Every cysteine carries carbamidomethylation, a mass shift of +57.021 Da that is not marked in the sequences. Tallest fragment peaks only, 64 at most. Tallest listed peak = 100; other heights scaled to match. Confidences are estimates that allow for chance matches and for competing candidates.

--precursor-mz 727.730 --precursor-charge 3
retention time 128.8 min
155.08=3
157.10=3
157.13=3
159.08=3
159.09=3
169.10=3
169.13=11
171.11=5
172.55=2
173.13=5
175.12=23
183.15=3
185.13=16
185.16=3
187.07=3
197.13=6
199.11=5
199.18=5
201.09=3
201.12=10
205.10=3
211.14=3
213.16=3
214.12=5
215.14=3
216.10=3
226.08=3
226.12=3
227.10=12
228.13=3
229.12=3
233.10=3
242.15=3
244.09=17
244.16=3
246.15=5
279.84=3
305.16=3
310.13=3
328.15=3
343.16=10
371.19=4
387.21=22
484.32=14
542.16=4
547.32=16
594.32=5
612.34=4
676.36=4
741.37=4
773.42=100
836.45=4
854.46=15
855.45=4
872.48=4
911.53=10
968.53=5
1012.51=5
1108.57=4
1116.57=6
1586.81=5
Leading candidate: LALGEGAIEIVNEVPETLSAR - good
Mods: none | Formula: C95H161N25O33 | Calculated monoisotopic mass: 2180.1689 Da | Bond coverage: 9 of 20 | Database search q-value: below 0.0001 | Protein: histidine kinase (SPO0541, Q5LW02) | Species: Ruegeria pomeroyi | Precursor neutral mass: 2180.168 Da | Order taken from the database: L1-A2, L3-A7, I8-E9, I10-E13, T17-S19
Peaks accounted for: 175.12 y1+; 246.15 y2+; 547.32 y5+; 676.36 y6+; 773.42 y7+; 387.21 y7++; 872.48 y8+; 185.13 b2+; 612.34 b7+; 854.46 b9+; 855.45 y8-NH3+; 594.32 b7-H2O+; 836.45 b9-H2O+; 157.13 a2+; 159.08 SA internal; 169.13 VP-CO internal; 171.11 LG internal; 173.13 LS-CO internal; 185.16 IV-CO internal; 187.07 GE internal; 197.13 VP internal; 199.11 PE-CO internal; 201.12 LS internal; 213.16 IV internal; 214.12 VN internal; 215.14 TL internal; 216.10 NE-CO internal; 226.08 NE-H2O internal; 227.10 PE internal; 229.12 EV internal; 242.15 ALG internal; 244.09 NE internal; 328.15 PET internal; 343.16 VNE internal; 371.19 ALGE internal

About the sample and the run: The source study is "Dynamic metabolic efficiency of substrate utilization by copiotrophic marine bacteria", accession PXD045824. The study covers Alteromonas macleodii and Ruegeria pomeroyi DSS-3. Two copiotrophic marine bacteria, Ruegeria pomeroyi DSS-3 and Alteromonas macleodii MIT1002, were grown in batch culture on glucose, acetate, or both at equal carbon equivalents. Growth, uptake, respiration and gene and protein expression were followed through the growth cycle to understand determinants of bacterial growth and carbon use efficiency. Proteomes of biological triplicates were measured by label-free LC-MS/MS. Recorded for this sample: strain: DSS-3; material: cells; medium: acetate. The protein sample was treated with trypsin for digestion. Run on Orbitrap Fusion.